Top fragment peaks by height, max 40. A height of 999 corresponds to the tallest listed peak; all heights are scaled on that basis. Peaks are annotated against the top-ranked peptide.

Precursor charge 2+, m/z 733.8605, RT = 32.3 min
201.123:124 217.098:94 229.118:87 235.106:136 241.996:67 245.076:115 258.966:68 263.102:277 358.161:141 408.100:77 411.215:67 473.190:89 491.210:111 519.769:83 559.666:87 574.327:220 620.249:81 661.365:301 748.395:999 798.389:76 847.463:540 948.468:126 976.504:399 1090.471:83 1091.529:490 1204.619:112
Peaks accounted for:
y6 574.327
y7 +S 661.365
y8 +S 748.395
y9 +V 847.463
y10 +E 976.504
y11 +D 1091.529
y12 +L 1204.619
b2 +FD 263.102
b4 +LD 491.210
b5 +E 620.249
a2 235.106
int(LS) 201.123
int(DL) 229.118
int(DE) 245.076
int(LDE) 358.161
int(DLDE) 473.190
Match: FDLDEVSSGAALSR (0.99)
Modified residues: none
Molecular formula: C62H99N17O24
Mass error: +1.1 ppm
Intensity explained: 84%
Cleavages seen: 7 of 13
Stretches of unproven order: F1-D2, G9-R14

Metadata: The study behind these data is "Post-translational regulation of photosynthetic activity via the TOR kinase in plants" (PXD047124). Organism: Nicotiana benthamiana. Recorded for this sample: material: leaf; treatment: biotin labelling; extract: streptavidin enrichment of biotinylated proteins. The protease here was trypsin. Run on Q Exactive, fragmented with HCD.